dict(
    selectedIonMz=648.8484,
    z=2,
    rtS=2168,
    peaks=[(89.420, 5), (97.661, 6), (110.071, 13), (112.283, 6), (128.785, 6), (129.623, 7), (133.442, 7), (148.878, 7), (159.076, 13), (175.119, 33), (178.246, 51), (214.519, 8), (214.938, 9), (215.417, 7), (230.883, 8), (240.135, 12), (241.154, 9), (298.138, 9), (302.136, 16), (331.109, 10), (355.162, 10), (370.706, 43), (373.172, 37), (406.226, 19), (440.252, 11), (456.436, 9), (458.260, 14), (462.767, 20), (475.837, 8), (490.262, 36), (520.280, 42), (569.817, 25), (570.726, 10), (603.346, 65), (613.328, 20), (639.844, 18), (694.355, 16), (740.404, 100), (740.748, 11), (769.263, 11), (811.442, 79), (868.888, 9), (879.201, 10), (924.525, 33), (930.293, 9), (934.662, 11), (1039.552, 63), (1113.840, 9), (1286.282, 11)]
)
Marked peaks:
110.071: imm H
159.076: b2
175.119: y1
240.135: b3-H2O
302.136: internal SVD
355.162: b4-H2O
370.706: y6^2
373.172: b4
406.226: y7^2
462.767: y8^2
490.262: y4
520.280: y9^2
569.817: y10^2
603.346: y5
613.328: y11^2
639.844: prec-H2O^2
694.355: b7
740.404: y6
811.442: y7
924.525: y8
1039.552: y9
Possible peptides: {"ASVDLAHLTVDR": "99%"}
Molecular formula: C55H93N17O19 | Theoretical neutral mass: 1295.6834 Da | Precursor error: -0.9 ppm | Explained intensity: 72% | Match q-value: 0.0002 | Cleavage: one end was not made by the enzyme

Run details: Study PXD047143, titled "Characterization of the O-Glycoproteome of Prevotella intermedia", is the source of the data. The sample is from Prevotella intermedia ATCC 25611 = DSM 20706. Recorded for this sample: strain: ATCC 25611. Digestion of the proteins employed trypsin. The instrument in this experiment was Orbitrap Fusion Lumos.